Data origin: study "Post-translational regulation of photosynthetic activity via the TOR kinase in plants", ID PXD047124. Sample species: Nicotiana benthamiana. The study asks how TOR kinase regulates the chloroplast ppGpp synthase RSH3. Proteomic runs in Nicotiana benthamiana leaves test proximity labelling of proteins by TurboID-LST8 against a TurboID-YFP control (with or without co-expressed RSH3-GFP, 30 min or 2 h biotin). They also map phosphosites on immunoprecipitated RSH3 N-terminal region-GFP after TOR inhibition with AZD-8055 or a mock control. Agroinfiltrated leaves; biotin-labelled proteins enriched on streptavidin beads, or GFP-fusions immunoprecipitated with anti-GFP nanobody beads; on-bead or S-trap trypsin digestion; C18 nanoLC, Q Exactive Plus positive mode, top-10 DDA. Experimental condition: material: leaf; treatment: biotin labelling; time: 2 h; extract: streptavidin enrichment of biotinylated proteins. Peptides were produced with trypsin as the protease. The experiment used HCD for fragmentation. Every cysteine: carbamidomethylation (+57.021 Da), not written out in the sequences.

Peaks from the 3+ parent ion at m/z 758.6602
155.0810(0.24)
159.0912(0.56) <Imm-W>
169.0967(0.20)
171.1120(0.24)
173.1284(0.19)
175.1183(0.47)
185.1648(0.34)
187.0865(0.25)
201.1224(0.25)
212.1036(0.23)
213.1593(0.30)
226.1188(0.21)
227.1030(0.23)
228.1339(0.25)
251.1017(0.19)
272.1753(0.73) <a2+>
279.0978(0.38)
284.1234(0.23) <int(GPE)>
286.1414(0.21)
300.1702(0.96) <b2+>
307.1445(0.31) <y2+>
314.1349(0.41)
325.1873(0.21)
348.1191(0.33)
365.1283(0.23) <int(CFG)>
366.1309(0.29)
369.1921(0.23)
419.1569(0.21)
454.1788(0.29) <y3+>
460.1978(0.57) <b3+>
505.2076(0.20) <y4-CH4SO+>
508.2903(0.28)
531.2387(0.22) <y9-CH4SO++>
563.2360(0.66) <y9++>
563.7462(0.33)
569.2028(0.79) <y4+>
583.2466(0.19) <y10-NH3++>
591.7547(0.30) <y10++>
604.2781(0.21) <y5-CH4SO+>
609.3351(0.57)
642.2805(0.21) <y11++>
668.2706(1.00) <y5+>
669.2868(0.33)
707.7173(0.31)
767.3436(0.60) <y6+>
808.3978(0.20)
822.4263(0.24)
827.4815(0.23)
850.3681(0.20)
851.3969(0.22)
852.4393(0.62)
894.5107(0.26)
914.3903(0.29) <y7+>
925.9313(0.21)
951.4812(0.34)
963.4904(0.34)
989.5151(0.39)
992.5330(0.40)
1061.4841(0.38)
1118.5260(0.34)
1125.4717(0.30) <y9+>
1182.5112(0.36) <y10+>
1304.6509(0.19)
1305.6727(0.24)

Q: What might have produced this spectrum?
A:
- IWCFGPETTGPNM(ox)VVDM(ox)CK, 99%